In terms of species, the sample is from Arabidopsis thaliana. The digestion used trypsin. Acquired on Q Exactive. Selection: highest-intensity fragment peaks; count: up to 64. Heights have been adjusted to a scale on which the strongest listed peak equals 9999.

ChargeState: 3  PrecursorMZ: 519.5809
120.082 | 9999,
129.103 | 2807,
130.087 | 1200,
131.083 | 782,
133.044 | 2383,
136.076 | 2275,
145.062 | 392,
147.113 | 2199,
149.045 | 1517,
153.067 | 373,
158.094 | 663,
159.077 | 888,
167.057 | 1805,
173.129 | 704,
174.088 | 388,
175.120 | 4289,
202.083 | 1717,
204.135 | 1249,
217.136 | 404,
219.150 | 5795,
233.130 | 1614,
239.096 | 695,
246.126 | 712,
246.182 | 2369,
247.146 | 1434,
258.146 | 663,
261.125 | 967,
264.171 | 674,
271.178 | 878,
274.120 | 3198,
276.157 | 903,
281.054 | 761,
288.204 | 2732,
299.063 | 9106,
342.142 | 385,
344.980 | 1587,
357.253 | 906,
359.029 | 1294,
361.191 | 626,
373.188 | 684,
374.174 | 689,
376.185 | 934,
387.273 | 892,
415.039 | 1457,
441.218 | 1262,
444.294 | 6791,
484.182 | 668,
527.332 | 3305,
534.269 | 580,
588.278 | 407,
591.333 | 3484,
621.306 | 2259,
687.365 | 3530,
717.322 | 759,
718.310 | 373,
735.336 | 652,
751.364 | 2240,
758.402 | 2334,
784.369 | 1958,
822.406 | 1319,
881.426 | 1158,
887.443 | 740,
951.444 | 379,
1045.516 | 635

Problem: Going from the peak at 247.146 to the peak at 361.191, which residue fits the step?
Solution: For a gap of 114.045, the match is asparagine (N), with residue mass 114.043.

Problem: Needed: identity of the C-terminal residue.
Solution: It is arginine (R).

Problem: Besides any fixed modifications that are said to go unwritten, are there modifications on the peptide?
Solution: Yes, report carbamidomethylation on C9 and oxidation on M10.

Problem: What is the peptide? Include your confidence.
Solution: FVNSGTEAC[+57.0215]M[+15.9949]GVLR (confidence 99%)

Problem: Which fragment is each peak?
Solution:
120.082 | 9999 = imm F,
129.103 | 2807 = unassigned,
130.087 | 1200 = unassigned,
131.083 | 782 = unassigned,
133.044 | 2383 = imm C(cam),
136.076 | 2275 = unassigned,
145.062 | 392 = unassigned,
147.113 | 2199 = unassigned,
149.045 | 1517 = unassigned,
153.067 | 373 = unassigned,
158.094 | 663 = y1-NH3+,
159.077 | 888 = unassigned,
167.057 | 1805 = unassigned,
173.129 | 704 = unassigned,
174.088 | 388 = unassigned,
175.120 | 4289 = y1+,
202.083 | 1717 = unassigned,
204.135 | 1249 = unassigned,
217.136 | 404 = unassigned,
219.150 | 5795 = a2+,
233.130 | 1614 = unassigned,
239.096 | 695 = unassigned,
246.126 | 712 = unassigned,
246.182 | 2369 = unassigned,
247.146 | 1434 = b2+,
258.146 | 663 = unassigned,
261.125 | 967 = unassigned,
264.171 | 674 = unassigned,
271.178 | 878 = y2-NH3+,
274.120 | 3198 = unassigned,
276.157 | 903 = unassigned,
281.054 | 761 = unassigned,
288.204 | 2732 = y2+,
299.063 | 9106 = unassigned,
342.142 | 385 = unassigned,
344.980 | 1587 = unassigned,
357.253 | 906 = unassigned,
359.029 | 1294 = unassigned,
361.191 | 626 = b3+,
373.188 | 684 = unassigned,
374.174 | 689 = unassigned,
376.185 | 934 = y6++,
387.273 | 892 = y3+,
415.039 | 1457 = unassigned,
441.218 | 1262 = unassigned,
444.294 | 6791 = y4+,
484.182 | 668 = unassigned,
527.332 | 3305 = y5-CH4SO+,
534.269 | 580 = unassigned,
588.278 | 407 = b6-H2O+,
591.333 | 3484 = y5+,
621.306 | 2259 = unassigned,
687.365 | 3530 = y6-CH4SO+,
717.322 | 759 = b7-H2O+,
718.310 | 373 = b7-NH3+,
735.336 | 652 = b7+,
751.364 | 2240 = y6+,
758.402 | 2334 = y7-CH4SO+,
784.369 | 1958 = unassigned,
822.406 | 1319 = y7+,
881.426 | 1158 = unassigned,
887.443 | 740 = y8-CH4SO+,
951.444 | 379 = y8+,
1045.516 | 635 = y10-CH4SO+

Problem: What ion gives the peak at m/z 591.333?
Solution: That's y5+ at m/z 591.333, in other words the last 5 residues (MGVLR), charge 1+.